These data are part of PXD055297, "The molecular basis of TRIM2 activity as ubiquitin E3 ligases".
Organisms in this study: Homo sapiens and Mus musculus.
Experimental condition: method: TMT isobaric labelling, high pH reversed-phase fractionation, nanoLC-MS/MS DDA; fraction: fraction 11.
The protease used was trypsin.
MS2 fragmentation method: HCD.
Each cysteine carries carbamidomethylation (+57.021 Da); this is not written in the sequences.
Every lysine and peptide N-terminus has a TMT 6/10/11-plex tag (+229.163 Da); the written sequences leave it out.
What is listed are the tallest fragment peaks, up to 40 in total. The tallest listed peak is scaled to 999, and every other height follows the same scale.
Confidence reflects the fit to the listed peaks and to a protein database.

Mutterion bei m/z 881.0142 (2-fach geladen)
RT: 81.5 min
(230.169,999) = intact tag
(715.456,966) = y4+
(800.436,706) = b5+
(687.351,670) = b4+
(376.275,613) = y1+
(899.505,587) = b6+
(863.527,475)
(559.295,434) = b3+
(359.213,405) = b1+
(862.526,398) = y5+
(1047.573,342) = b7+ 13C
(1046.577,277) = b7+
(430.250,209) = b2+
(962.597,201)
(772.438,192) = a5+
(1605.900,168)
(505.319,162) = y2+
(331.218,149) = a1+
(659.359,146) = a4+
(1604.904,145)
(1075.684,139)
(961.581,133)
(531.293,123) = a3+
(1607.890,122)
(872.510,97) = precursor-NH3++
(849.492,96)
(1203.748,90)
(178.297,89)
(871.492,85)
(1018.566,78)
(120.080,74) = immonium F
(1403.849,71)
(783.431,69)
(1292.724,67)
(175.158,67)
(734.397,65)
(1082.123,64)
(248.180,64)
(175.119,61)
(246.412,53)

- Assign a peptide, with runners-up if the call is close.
  - EAEQLVFPLEK - secure, 99%

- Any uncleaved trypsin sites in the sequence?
  There are none.